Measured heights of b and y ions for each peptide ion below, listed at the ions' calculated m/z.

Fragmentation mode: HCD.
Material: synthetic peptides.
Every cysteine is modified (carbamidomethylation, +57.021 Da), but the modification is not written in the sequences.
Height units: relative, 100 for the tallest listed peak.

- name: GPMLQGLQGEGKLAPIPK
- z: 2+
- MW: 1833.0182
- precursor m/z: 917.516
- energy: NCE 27
1590.87,60% (b16)
1435.83,23% (y14)
1380.73,34% (b14)
1309.69,13% (b13)
1307.77,70% (y13)
1250.75,11% (y12)
1196.61,8% (b12)
1137.66,23% (y11)
1011.49,5% (b10)
1009.60,41% (y10)
952.58,5% (y9)
825.43,15% (b8)
823.54,13% (y8)
795.94,10% (b16²⁺)
774.96,27% (y15²⁺)
739.40,10% (b15²⁺)
718.42,14% (y14²⁺)
697.37,10% (b7)
638.42,9% (y6)
584.29,4% (b6)
527.26,14% (b5)
525.34,14% (y5)
454.30,32% (y4)
399.21,14% (b4)
286.12,19% (b3)
244.17,100% (y2)
155.08,7% (b2)
147.11,6% (y1)
$$$$

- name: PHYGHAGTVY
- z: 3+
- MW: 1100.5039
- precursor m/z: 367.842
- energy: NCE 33
821.37,3% (b8)
720.32,4% (b7)
663.30,7% (b6)
592.26,23% (b5)
455.20,5% (b4)
411.19,7% (b8²⁺)
398.18,6% (b3)
360.66,44% (b7²⁺)
332.15,20% (b6²⁺)
296.63,63% (b5²⁺)
235.12,64% (b2)
182.08,100% (y1)
$$$$

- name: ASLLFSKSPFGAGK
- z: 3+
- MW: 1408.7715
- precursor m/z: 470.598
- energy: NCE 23
878.47,4% (y9)
669.87,44% (y13²⁺)
663.35,9% (y7)
626.36,76% (y12²⁺)
576.31,28% (y6)
569.82,75% (y11²⁺)
513.27,100% (y10²⁺)
479.26,3% (y5)
439.74,19% (y9²⁺)
396.22,4% (y8²⁺)
385.24,9% (b4)
332.19,6% (y4)
288.66,11% (y6²⁺)
272.16,11% (b3)
159.08,21% (b2)
147.11,5% (y1)
$$$$

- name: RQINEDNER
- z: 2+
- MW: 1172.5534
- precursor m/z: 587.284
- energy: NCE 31
1017.46,24% (y8)
999.45,25% (b8)
889.40,17% (y7)
756.36,94% (b6)
641.34,17% (b5)
418.20,100% (y3)
398.25,13% (b3)
175.12,58% (y1)
$$$$

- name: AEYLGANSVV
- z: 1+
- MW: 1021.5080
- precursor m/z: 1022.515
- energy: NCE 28
905.44,15% (b9)
822.44,14% (y8)
806.37,53% (b8)
719.34,29% (b7)
659.37,21% (y7)
605.29,72% (b6)
534.26,40% (b5)
477.23,25% (b4)
364.15,100% (b3)
217.15,4% (y2)
201.09,21% (b2)
$$$$

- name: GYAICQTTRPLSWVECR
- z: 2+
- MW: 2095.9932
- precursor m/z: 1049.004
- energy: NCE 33
1762.86,22% (b15)
1051.50,28% (b9)
1046.51,88% (y8)
938.96,8% (y15²⁺)
836.37,20% (y6)
749.34,9% (y5)
702.86,7% (y11²⁺)
335.15,100% (y2)
292.13,59% (b3)
221.09,25% (b2)
175.12,40% (y1)
$$$$

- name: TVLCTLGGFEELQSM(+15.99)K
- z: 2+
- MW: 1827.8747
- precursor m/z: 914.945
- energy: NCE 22
1682.78,2% (b15)
1628.77,6% (y14)
1535.74,1% (b14)
1515.68,15% (y13)
1448.71,9% (b13)
1355.65,26% (y12)
1320.65,6% (b12)
1254.60,27% (y11)
1207.57,6% (b11)
1141.52,100% (y10)
1084.50,35% (y9)
1078.52,8% (b10)
1027.48,13% (y8)
949.48,7% (b9)
880.41,22% (y7)
864.42,2% (y15²⁺)
814.89,81% (y14²⁺)
802.41,4% (b8)
758.34,30% (y13²⁺)
751.37,15% (y6)
745.39,11% (b7)
688.37,24% (b6)
678.33,3% (y12²⁺)
627.81,1% (y11²⁺)
622.32,14% (y5)
575.29,12% (b5)
509.24,22% (y4)
474.24,15% (b4)
381.18,36% (y3)
314.21,14% (b3)
294.15,7% (y2)
201.12,21% (b2)
147.11,5% (y1)
$$$$

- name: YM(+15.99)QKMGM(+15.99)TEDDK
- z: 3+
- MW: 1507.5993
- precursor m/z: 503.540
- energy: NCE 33
1070.45,8% (y9)
942.35,30% (y8)
902.36,3% (b7)
811.31,27% (y7)
755.32,4% (b6)
754.29,5% (y6)
698.30,3% (b5)
673.28,44% (y11²⁺)
624.24,6% (b10²⁺)
607.26,29% (y5)
599.76,8% (y10²⁺)
567.26,5% (b4)
535.73,13% (y9²⁺)
506.21,17% (y4)
502.21,2% (b8²⁺)
471.68,2% (y8²⁺)
439.16,6% (b3)
377.65,1% (y6²⁺)
377.17,20% (y3)
311.11,22% (b2)
304.13,1% (y5²⁺)
262.14,100% (y2)
147.11,32% (y1)
$$$$

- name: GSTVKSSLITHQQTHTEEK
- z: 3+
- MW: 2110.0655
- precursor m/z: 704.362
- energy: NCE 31
1238.58,29% (y10)
1137.53,23% (y9)
1000.47,29% (y8)
984.01,30% (y17²⁺)
933.49,33% (y16²⁺)
918.47,29% (b17²⁺)
883.96,87% (y15²⁺)
819.91,100% (y14²⁺)
776.39,26% (y13²⁺)
744.35,23% (y6)
676.33,21% (y11²⁺)
619.79,18% (y10²⁺)
569.27,34% (y9²⁺)
500.74,20% (y8²⁺)
345.18,23% (b4)
276.16,42% (y2)
246.11,23% (b3)
147.11,25% (y1)
$$$$